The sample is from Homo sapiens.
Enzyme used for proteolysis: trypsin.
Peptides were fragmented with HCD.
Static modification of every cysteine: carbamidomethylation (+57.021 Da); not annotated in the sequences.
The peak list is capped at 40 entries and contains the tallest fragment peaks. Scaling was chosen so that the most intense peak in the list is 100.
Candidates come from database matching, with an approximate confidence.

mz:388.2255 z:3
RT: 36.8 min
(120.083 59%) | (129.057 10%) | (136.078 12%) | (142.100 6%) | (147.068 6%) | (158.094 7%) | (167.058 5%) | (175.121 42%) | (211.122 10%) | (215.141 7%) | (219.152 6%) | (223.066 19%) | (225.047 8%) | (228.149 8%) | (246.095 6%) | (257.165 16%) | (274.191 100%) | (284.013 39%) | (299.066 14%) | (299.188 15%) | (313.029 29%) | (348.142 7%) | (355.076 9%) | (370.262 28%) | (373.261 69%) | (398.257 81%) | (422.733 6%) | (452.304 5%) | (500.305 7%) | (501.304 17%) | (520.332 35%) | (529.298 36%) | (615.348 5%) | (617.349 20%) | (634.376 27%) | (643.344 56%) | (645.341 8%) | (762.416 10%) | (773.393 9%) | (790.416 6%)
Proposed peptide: ARAVMNFVVR
Reliability: 99%
Formula: C51H87N17O12S
Precursor error: +9.1 ppm
Explained intensity: 77%
Backbone bonds with an ion: 8 of 9
Protein: Multifunctional procollagen lysine hydroxylase and glycosyltransferase LH3 (PLOD3, O60568)
Position in protein: 646-655
Observed mass: 1161.655 Da
Order not shown by the fragments: A1-R2
Fragment ions: 175.121 [y1], 274.191 [y2], 373.261 [y3], 520.332 [y4], 634.376 [y5], 228.149 [b2], 299.188 [b3], 398.257 [b4], 529.298 [b5], 643.344 [b6], 790.416 [b7], 158.094 [y1-17], 257.165 [y2-17], 617.349 [y5-17], 211.122 [b2-17], 773.393 [b7-17], 370.262 [a4], 501.304 [a5], 615.348 [a6], 762.416 [a7], 246.095 [internal MN], 120.083 [immonium F]